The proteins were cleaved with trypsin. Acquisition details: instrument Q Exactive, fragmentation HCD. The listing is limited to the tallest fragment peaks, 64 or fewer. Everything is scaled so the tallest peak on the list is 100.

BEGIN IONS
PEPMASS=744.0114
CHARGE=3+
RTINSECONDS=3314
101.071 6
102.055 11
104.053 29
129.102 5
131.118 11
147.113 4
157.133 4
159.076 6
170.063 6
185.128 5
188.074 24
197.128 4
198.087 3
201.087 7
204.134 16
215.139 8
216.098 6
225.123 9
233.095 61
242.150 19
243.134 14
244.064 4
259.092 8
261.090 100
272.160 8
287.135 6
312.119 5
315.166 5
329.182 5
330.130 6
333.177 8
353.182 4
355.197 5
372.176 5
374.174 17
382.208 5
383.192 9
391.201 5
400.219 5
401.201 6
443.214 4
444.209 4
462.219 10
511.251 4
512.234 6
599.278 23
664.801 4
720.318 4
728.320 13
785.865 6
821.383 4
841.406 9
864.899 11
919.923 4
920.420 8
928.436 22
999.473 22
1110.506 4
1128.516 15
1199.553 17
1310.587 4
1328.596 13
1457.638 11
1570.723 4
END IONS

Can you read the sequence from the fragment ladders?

The precursor has m/z 744.0114 and charge 3+, which gives a neutral mass of 2229.012 Da.

For the y series, read from the C-terminus and start from water plus a proton (19.018):
y1 147.113: +128.095 = K
y2 204.134: +57.021 = G
y3 333.177: +129.043 = E
y4 462.219: +129.042 = E
y5 599.278: +137.059 = H
y6 728.320: +129.042 = E
y7 841.406: +113.086 = L/I
y8 928.436: +87.030 = S
y9 999.473: +71.037 = A
y10 1128.516: +129.043 = E
y11 1199.553: +71.037 = A
y12 1328.596: +129.043 = E
y13 1457.638: +129.042 = E
y14 1570.723: +113.085 = L/I
Intact peptide (MH+) less the final y ion: 659.30 = residues left unassigned

b series | from N-terminus | start H+ (1.007):
b2 261.090: +260.083 = a gap consistent with E + M
b3 374.174: +113.084 = L/I

The complement of y 1570.723 lies 286.13 from b 374.174: residues left unassigned

These singly charged ions give only part of the sequence: [260.083]L[286.13]LEEAEASLEHEEGK. Read L as L or I.

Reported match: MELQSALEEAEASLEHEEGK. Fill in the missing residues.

- ME: calculated 260.083, observed 260.083
- QSA: calculated 286.128, observed 286.13
The whole peptide comes to 2229.011 Da, against 2229.012 measured.

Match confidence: confident
Matched peaks: immonium Q 101.071 | immonium E 102.055 | immonium M 104.053 | y1-H2O 129.102 | y1 147.113 | int(AL-CO) 157.133 | int(SA) 159.076 | int(AL) 185.128 | int(QS-H2O) 198.087 | int(EA) 201.087 | y2 204.134 | int(EL-CO) 215.139 | int(QS) 216.098 | int(EL-H2O) 225.123 | a2 233.095 | int(LQ) 242.150 | int(EL) 243.134 | int(EE) 259.092 | b2 261.090 | int(SAL) 272.160 | int(QSA) 287.135 | int(EEA-H2O) 312.119 | y3-H2O 315.166 | int(LQS) 329.182 | int(EEA) 330.130 | y3 333.177 | int(LEE) 372.176 | b3 374.174 | int(LQSA) 400.219 | int(SALE) 401.201 | int(ALEE) 443.214 | y4-H2O 444.209 | y4 462.219 | y5 599.278 | y12++ 664.801 | y13-H2O++ 720.318 | y6 728.320 | y14++ 785.865 | y15++ 821.383 | y7 841.406 | y16++ 864.899 | y17-H2O++ 919.923 | y17-NH3++ 920.420 | y8 928.436 | y9 999.473 | y10-H2O 1110.506 | y10 1128.516 | y11 1199.553 | y12-H2O 1310.587 | y12 1328.596 | y13 1457.638 | y14 1570.723